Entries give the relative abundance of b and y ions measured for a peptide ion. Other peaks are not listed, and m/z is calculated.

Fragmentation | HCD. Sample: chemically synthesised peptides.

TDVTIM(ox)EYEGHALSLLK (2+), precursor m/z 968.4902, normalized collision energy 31
#1 peak(147.113, 37) y1
#2 peak(217.082, 60) b2
#3 peak(260.197, 44) y2
#4 peak(316.150, 66) b3
#5 peak(373.281, 22) y3
#6 peak(417.198, 100) b4
#7 peak(460.313, 57) y4
#8 peak(484.282, 13) y9 2+
#9 peak(530.282, 20) b5
#10 peak(565.814, 3) y10 2+
#11 peak(573.397, 27) y5
#12 peak(630.335, 4) y11 2+
#13 peak(644.434, 36) y6
#14 peak(677.317, 8) b6
#15 peak(682.295, 3) b12 2+
#16 peak(703.853, 37) y12 2+
#17 peak(760.395, 27) y13 2+
#18 peak(781.493, 23) y7
#19 peak(782.353, 4) b14 2+
#20 peak(806.360, 7) b7
#21 peak(810.919, 35) y14 2+
#22 peak(838.515, 67) y8
#23 peak(860.453, 19) y15 2+
#24 peak(917.966, 3) y16 2+
#25 peak(967.557, 52) y9
#26 peak(1130.620, 67) y10
#27 peak(1259.663, 70) y11
#28 peak(1292.546, 8) b11
#29 peak(1363.583, 10) b12
#30 peak(1406.698, 86) y12
#31 peak(1476.667, 9) b13
#32 peak(1519.782, 20) y13
#33 peak(1563.700, 3) b14
#34 peak(1620.830, 10) y14
#35 peak(1676.784, 4) b15
#36 peak(1789.868, 5) b16

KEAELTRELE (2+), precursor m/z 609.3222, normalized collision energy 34
#1 peak(148.060, 11) y1
#2 peak(258.145, 12) b2
#3 peak(261.145, 4) y2
#4 peak(329.182, 6) b3
#5 peak(380.714, 1) y6 2+
#6 peak(390.187, 1) y3
#7 peak(414.732, 2) b7 2+
#8 peak(458.225, 4) b4
#9 peak(479.254, 12) b8 2+
#10 peak(535.796, 15) b9 2+
#11 peak(546.288, 9) y4
#12 peak(571.309, 6) b5
#13 peak(647.336, 25) y5
#14 peak(672.356, 2) b6
#15 peak(760.420, 35) y6
#16 peak(828.457, 1) b7
#17 peak(889.463, 25) y7
#18 peak(957.500, 3) b8
#19 peak(960.500, 100) y8
#20 peak(1070.584, 1) b9
#21 peak(1089.542, 71) y9

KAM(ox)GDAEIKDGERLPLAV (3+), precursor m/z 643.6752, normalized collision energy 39
#1 peak(118.086, 54) y1
#2 peak(189.123, 44) y2
#3 peak(200.139, 13) b2
#4 peak(347.175, 8) b3
#5 peak(399.260, 18) y4
#6 peak(519.223, 26) b5
#7 peak(538.258, 8) b10 2+
#8 peak(549.319, 8) y10 2+
#9 peak(590.260, 26) b6
#10 peak(668.445, 12) y6
#11 peak(709.341, 10) b13 2+
#12 peak(719.303, 57) b7
#13 peak(765.883, 10) b14 2+
#14 peak(791.925, 4) y15 2+
#15 peak(814.409, 5) b15 2+
#16 peak(832.387, 14) b8
#17 peak(854.509, 100) y8
#18 peak(969.536, 98) y9
#19 peak(1097.631, 41) y10
#20 peak(1210.715, 12) y11

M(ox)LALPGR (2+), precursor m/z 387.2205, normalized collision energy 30
#1 peak(175.119, 20) y1
#2 peak(232.140, 3) y2
#3 peak(261.127, 22) b2
#4 peak(329.193, 60) y3
#5 peak(332.164, 19) b3
#6 peak(442.277, 34) y4
#7 peak(513.314, 100) y5
#8 peak(626.398, 20) y6

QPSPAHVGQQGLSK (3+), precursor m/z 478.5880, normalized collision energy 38
#1 peak(147.113, 100) y1
#2 peak(226.119, 30) b2
#3 peak(234.145, 76) y2
#4 peak(347.229, 15) y3
#5 peak(404.250, 29) y4
#6 peak(477.262, 37) y9 2+
#7 peak(532.309, 12) y5
#8 peak(561.307, 10) y11 2+
#9 peak(604.823, 11) y12 2+
#10 peak(717.389, 83) y7
#11 peak(816.457, 46) y8

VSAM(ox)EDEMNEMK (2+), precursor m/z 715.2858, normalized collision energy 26
#1 peak(147.113, 15) y1
#2 peak(187.108, 23) b2
#3 peak(258.145, 15) b3
#4 peak(278.153, 25) y2
#5 peak(405.180, 22) b4
#6 peak(407.196, 12) y3
#7 peak(521.239, 19) y4
#8 peak(534.223, 6) b5
#9 peak(586.717, 70) y9 2+
#10 peak(622.236, 100) y10 2+
#11 peak(649.250, 6) b6
#12 peak(652.279, 21) y5
#13 peak(665.752, 50) y11 2+
#14 peak(778.292, 5) b7
#15 peak(781.322, 27) y6
#16 peak(896.349, 56) y7
#17 peak(909.333, 5) b8
#18 peak(1023.376, 8) b9
#19 peak(1025.391, 95) y8
#20 peak(1152.418, 10) b10
#21 peak(1172.427, 54) y9
#22 peak(1243.464, 49) y10
#23 peak(1283.459, 4) b11
#24 peak(1330.496, 37) y11

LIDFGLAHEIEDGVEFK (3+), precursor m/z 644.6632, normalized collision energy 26
#1 peak(147.113, 1) y1
#2 peak(227.175, 16) b2
#3 peak(294.181, 4) y2
#4 peak(342.202, 6) b3
#5 peak(423.224, 1) y3
#6 peak(489.271, 1) b4
#7 peak(498.761, 1) b9 2+
#8 peak(522.292, 1) y4
#9 peak(546.292, 1) b5
#10 peak(555.303, 1) b10 2+
#11 peak(579.314, 3) y5
#12 peak(601.788, 2) y10 2+
#13 peak(637.307, 3) y11 2+
#14 peak(677.338, 1) b12 2+
#15 peak(693.849, 1) y12 2+
#16 peak(694.341, 2) y6
#17 peak(705.849, 1) b13 2+
#18 peak(722.359, 11) y13 2+
#19 peak(795.894, 15) y14 2+
#20 peak(823.383, 2) y7
#21 peak(853.407, 100) y15 2+
#22 peak(909.949, 12) y16 2+
#23 peak(936.467, 2) y8
#24 peak(996.515, 1) b9
#25 peak(1065.510, 2) y9
#26 peak(1202.569, 2) y10
#27 peak(1273.606, 1) y11

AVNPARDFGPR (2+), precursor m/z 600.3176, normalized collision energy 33
#1 peak(171.113, 16) b2
#2 peak(175.119, 19) y1
#3 peak(272.172, 8) y2
#4 peak(285.156, 11) b3
#5 peak(458.243, 13) y8 2+
#6 peak(476.262, 100) y4
#7 peak(515.265, 8) y9 2+
#8 peak(609.347, 4) b6
#9 peak(724.374, 93) b7
#10 peak(928.464, 8) b9
#11 peak(1025.516, 5) b10